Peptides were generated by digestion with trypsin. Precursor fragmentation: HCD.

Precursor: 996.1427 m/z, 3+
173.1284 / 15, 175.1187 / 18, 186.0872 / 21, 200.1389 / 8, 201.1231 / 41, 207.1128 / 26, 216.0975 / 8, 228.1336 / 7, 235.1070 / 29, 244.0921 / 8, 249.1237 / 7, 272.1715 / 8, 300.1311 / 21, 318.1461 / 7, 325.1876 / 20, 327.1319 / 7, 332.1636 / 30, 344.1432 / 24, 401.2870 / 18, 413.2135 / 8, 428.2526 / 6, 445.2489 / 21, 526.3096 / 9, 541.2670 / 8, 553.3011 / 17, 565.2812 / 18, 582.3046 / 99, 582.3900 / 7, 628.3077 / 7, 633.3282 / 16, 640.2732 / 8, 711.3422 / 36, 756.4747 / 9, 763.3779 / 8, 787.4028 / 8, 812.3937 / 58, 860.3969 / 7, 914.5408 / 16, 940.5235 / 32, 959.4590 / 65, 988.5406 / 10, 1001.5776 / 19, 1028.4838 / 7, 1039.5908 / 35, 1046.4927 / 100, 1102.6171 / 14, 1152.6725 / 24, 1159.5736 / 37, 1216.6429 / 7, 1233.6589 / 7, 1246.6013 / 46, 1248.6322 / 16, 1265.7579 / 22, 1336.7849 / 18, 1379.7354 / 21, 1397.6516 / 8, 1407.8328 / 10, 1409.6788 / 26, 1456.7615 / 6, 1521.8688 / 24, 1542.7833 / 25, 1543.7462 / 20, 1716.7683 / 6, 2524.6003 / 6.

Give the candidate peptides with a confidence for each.
GQNLGASLNLSNTGSYYSLSFTEPYFR
How sure: 99%

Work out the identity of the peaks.
y1 = 175.1187, y4 = 582.3046, y5 = 711.3422, y6 = 812.3937, y7 = 959.4590, y8 = 1046.4927, y9 = 1159.5736, y10 = 1246.6013, y11 = 1409.6788, y14 = 1716.7683, b2 = 186.0872, b3 = 300.1311, b4 = 413.2135, b6 = 541.2670, b7 = 628.3077, y4-NH3 = 565.2812, y8-H2O = 1028.4838, b15-NH3 = 1397.6516, int SL-CO = 173.1284, int NL-CO = 200.1389, int SL = 201.1231, int SF-CO = 207.1128, int NT = 216.0975, int NL = 228.1336, int SF = 235.1070, int FT = 249.1237, int YY = 327.1319, int SLNL = 428.2526